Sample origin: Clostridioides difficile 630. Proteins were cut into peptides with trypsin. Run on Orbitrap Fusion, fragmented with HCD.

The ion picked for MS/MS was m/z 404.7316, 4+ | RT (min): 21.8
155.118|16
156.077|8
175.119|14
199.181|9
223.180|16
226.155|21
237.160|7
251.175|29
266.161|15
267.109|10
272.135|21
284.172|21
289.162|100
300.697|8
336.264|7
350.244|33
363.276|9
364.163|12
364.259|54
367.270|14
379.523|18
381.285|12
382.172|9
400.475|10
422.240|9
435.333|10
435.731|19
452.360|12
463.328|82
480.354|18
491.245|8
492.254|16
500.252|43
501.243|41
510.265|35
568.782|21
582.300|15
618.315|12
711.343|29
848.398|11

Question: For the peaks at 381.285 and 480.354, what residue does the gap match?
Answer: That is a gap of 99.069, so it matches valine (V) (residue mass 99.068).

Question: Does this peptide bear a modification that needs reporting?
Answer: Yes. Present: an acetaldehyde adduct on the N-terminus.

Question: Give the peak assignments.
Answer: 155.118 [b1], 175.119 [y1], 251.175 [b2-NH3], 267.109 [internal-HE], 272.135 [y2-NH3], 289.162 [y2], 300.697 [b5-NH3^2], 363.276 [b3-H2O], 364.259 [b3-NH3], 379.523 [y9^3], 381.285 [b3], 400.475 [precursor-NH3^4], 422.240 [b7-NH3^2], 435.731 [y7^2], 452.360 [a4], 463.328 [b4-NH3], 480.354 [b4], 491.245 [y8-H2O^2], 500.252 [y8^2], 501.243 [y4], 568.782 [y9^2], 618.315 [y10^2]

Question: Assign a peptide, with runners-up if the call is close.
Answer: [Delta:H(2)C(2)]-KLIVHENVRPDNR (90%)